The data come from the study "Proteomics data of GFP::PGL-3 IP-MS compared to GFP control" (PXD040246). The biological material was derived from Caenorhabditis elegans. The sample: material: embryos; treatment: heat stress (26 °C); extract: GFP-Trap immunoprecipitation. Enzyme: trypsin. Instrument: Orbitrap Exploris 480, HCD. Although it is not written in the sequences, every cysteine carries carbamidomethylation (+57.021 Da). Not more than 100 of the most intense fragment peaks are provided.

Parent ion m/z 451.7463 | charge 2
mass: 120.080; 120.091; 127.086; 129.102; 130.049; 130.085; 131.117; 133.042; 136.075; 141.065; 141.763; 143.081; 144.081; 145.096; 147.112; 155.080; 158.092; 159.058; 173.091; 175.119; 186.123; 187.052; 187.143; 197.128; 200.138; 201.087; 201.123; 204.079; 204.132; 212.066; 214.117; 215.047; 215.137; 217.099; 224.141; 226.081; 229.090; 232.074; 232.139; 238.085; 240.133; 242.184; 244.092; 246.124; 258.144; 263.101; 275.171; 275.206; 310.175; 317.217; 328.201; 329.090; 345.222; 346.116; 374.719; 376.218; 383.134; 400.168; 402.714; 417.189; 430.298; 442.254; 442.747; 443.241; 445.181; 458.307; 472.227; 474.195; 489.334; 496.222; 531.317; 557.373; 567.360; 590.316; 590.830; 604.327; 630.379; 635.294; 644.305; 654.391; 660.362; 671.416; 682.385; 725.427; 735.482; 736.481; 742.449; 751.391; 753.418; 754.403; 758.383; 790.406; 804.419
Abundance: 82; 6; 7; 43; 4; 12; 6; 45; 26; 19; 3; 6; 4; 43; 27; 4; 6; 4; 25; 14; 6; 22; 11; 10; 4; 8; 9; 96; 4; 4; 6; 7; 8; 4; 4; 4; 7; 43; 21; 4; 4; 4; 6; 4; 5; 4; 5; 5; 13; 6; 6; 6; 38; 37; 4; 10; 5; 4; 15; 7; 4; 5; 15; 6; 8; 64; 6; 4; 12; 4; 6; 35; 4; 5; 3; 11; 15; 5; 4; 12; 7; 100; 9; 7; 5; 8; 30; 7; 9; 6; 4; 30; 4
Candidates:
1) CANVLLGR - 0.99
Chemical formula: C37H67N13O11S; Theoretical neutral mass: 901.4804 Da; Precursor mass error: -2.6 ppm; Intensity explained: 44%; Backbone bonds with an ion: 7 of 7; Protein: Exocyst complex component 6 (sec-15, Q18286); Neutral mass: 901.478 Da
Assignments: {"a1": 133.042, "y1-NH3": 158.092, "y1": 175.119, "internal-NV-CO": 186.123, "a2": 204.079, "internal-NV": 214.117, "b2": 232.074, "y2": 232.139, "b3-NH3": 329.090, "y3": 345.222, "b3": 346.116, "a4": 417.189, "b4": 445.181, "y4": 458.307, "y5": 557.373, "y6-NH3": 654.391, "y6": 671.416, "y7-NH3": 725.427, "y7": 742.449}